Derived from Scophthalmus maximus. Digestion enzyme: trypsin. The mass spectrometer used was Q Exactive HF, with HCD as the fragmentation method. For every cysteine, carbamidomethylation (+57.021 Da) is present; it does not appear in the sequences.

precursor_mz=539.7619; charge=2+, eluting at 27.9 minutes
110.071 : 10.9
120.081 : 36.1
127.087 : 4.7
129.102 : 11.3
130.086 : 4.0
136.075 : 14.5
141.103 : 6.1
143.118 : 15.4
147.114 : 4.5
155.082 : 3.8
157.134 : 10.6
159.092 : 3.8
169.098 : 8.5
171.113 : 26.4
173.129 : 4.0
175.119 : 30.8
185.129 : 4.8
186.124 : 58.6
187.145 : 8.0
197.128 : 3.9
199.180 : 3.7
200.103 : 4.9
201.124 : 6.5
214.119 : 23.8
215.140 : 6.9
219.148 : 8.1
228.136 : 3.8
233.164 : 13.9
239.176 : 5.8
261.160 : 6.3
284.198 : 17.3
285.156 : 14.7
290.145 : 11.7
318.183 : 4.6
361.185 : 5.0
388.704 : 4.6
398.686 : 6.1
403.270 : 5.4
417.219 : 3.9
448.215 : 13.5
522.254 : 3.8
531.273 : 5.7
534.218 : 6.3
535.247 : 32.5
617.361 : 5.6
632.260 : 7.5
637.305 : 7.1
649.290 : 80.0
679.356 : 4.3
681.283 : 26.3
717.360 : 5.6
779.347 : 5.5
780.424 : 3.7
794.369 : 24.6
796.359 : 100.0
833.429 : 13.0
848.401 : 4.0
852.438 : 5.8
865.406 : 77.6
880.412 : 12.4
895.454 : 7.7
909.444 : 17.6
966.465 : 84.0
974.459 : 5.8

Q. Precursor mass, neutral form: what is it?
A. Neutral mass = 2 × (m/z − 1.00728) = 1077.509 Da.

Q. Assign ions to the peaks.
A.
120.081 imm F
175.119 y1
186.124 a2
214.119 b2
285.156 b3
290.145 y2
534.218 y4
681.283 y5
794.369 y6
865.406 y7

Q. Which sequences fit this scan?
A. NVALFEDDR
Match confidence: 99%
Looks chimeric with: IGLFNSSADR, charge 2, m/z 540.28; its peaks: b2 171.113, b3 284.198, y3 361.185, y4 448.215, y5 535.247, y6 649.290, y7 796.359, y8 909.444, y9 966.465